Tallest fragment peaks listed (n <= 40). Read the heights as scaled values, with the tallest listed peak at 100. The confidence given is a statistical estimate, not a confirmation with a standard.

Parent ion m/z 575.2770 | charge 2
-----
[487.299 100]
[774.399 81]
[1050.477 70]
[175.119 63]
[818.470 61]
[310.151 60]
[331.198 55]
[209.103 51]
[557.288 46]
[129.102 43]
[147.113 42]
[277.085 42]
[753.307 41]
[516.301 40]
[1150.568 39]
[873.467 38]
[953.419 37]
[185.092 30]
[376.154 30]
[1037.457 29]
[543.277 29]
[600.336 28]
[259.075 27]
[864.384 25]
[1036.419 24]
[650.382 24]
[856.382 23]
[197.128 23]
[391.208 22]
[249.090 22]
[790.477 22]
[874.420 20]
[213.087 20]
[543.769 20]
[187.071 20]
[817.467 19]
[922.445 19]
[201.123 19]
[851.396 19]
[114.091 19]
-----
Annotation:
ion	m/z
y_1-H2O	129.10
y_1	147.11
b_2-CH4SO	213.09
a_2	249.09
b_2-H2O	259.08
b_2	277.09
b_3	376.15
precursor-CH4SO(2+)	543.28
y_5	600.34
y_7	774.40
b_8-H2O	856.38
y_8	873.47
Assignment: M[Oxidation]EVSSPNLEK (very likely, 90%)
Formula: C47H80N12O19S | Theoretical neutral mass: 1148.5383 Da | Intensity explained: 29% | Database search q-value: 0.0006

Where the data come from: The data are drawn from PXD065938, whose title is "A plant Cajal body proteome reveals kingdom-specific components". Sample organism: Nicotiana benthamiana. Sample conditions: material: leaf nuclear fractions and isolated Cajal bodies; extract: fluorescence-activated sorted nuclei and particles, crosslink reversed; method: label-free, Orbitrap Exploris 480, top20 HCD; pooled peak list. Digestion protease: trypsin. Peaks come from MaxQuant's processed lists, in which most multiply charged fragments are given as 1+.